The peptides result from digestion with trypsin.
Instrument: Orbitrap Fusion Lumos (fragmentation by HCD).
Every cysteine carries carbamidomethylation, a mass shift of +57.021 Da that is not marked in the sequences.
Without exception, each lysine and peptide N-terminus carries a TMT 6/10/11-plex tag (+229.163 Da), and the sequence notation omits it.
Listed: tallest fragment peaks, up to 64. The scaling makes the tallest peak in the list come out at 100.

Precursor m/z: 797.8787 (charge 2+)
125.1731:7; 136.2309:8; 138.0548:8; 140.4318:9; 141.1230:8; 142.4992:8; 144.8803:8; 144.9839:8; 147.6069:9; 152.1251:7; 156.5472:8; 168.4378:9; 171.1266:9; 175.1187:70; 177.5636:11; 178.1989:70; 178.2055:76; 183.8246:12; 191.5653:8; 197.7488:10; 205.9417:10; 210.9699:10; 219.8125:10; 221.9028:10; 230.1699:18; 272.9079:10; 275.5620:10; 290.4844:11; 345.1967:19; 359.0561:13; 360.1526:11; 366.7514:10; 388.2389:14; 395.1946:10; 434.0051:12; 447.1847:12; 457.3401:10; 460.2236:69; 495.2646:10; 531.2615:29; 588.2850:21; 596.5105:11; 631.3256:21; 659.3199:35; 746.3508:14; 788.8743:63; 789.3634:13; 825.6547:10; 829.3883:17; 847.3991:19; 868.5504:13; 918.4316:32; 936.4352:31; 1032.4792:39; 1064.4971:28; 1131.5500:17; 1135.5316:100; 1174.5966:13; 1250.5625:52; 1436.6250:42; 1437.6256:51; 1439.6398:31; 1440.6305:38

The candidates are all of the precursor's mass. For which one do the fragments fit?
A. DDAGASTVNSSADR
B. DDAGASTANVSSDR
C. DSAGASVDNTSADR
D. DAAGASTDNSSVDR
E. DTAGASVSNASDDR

B: DDAGASTANVSSDR. Matched ions (b and y): 12 for A, 15 for B, 4 for C, 5 for D and 3 for E.

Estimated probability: 0.99
What each peak is:
175.1187	y1 +R
936.4352	y9
1064.4971	y11 +GA
1135.5316	y12 +A
1250.5625	y13 +D
345.1967	b1 +D
460.2236	b2 +D
531.2615	b3 +A
588.2850	b4 +G
659.3199	b5 +A
746.3508	b6 +S
847.3991	b7 +T
918.4316	b8 +A
1032.4792	b9 +N
1131.5500	b10 +V
360.1526	y3-NH3
447.1847	y4-NH3
829.3883	b7-H2O
631.3256	a5
788.8743	precursor-H2O++
789.3634	precursor-NH3++
230.1699	tag ion